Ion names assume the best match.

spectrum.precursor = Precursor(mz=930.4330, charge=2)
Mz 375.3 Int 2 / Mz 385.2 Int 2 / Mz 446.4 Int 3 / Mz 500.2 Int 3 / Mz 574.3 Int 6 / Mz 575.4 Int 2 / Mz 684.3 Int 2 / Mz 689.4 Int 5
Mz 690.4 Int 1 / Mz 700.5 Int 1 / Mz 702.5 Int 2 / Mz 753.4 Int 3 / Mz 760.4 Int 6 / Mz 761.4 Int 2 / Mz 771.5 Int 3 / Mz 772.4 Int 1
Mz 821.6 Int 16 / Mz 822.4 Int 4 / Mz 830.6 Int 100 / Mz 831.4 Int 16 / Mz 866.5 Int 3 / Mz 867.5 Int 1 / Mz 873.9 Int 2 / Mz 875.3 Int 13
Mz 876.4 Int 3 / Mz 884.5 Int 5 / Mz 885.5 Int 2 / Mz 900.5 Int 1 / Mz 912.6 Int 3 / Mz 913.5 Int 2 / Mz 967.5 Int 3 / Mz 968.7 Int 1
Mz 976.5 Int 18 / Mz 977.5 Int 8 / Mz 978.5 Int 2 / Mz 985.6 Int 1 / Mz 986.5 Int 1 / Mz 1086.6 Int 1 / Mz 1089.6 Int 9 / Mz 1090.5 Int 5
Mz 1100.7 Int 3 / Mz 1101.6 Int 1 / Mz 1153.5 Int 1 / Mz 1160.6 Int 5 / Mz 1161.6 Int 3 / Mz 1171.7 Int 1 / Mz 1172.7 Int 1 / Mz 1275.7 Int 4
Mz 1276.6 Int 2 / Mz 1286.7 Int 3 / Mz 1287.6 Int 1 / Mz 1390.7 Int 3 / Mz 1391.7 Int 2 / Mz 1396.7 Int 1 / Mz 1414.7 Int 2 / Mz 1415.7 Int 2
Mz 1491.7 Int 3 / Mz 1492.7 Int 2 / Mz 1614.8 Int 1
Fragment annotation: 375.3 y3+ +EAR, 446.4 y4+ +A, 574.3 y6+ +GA, 689.4 y7+ +D, 760.4 y8+ +A, 875.3 y9+ +D, 976.5 y10+ +T, 1089.6 y11+ +L, 1160.6 y12+ +A, 1275.7 y13+ +D, 1390.7 y14+ +D, 1491.7 y15+ +T, 830.6 y17++ +PA, 873.9 y18++ +S, 771.5 b8+, 884.5 b9+ +L, 985.6 b10+ +T, 1100.7 b11+ +D, 1286.7 b13+ +AD, 1414.7 b15+ +GA, 821.6 y17-H2O++, 753.4 b8-H2O+, 866.5 b9-H2O+, 967.5 b10-H2O+, 1396.7 b15-H2O+, 575.4 y6+ 13C, 690.4 y7+ 13C, 761.4 y8+ 13C, 772.4 b8+ 13C, 867.5 b9-H2O+ 13C, 876.4 y9+ 13C, 885.5 b9+ 13C, 968.7 b10-H2O+ 13C, 977.5 y10+ 13C, 1090.5 y11+ 13C, 1101.6 b11+ 13C, 1161.6 y12+ 13C, 1276.6 y13+ 13C, 1287.6 b13+ 13C, 1391.7 y14+ 13C, 1415.7 b15+ 13C, 1492.7 y15+ 13C
Best hit: LSPATDDALTDADGAAEAR
Conf.: almost certain, 99%
Mods: none | Formula: C75H122N22O33 | Calculated monoisotopic mass: 1858.8545 Da | Matched intensity: 86% | Cleavages seen: 14 of 18 | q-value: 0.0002

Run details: Organism of origin: Mycobacterium tuberculosis variant bovis BCG. Sample details: strain: BCG; material: membrane vesicles; extract: SDS-PAGE in-gel tryptic digest. Proteins were proteolysed with trypsin. The instrument was LTQ Orbitrap Velos Pro. Low-resolution MS/MS; allow 0.5 m/z on fragment masses.